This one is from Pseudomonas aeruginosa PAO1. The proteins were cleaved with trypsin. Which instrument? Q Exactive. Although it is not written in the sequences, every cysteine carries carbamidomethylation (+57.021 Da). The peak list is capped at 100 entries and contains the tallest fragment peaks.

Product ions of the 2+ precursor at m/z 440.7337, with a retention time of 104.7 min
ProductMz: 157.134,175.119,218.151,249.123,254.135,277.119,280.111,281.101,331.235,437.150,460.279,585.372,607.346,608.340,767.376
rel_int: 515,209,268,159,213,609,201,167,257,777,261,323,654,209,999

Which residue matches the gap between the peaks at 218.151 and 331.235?
Taking the difference yields 113.084, in agreement with leucine or isoleucine (L/I), residue mass 113.084.

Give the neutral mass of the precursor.
879.453 Da, found by subtracting 1.00728 from the m/z and multiplying the difference by 2.

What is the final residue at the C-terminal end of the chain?
K (lysine).

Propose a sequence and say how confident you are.
* LCFELAK (prob. 0.99)

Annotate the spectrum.
218.151,y(2)
249.123,internal FE-CO
277.119,internal FE
331.235,y(3)
437.150,internal CFE
460.279,y(4)
607.346,y(5)
767.376,y(6)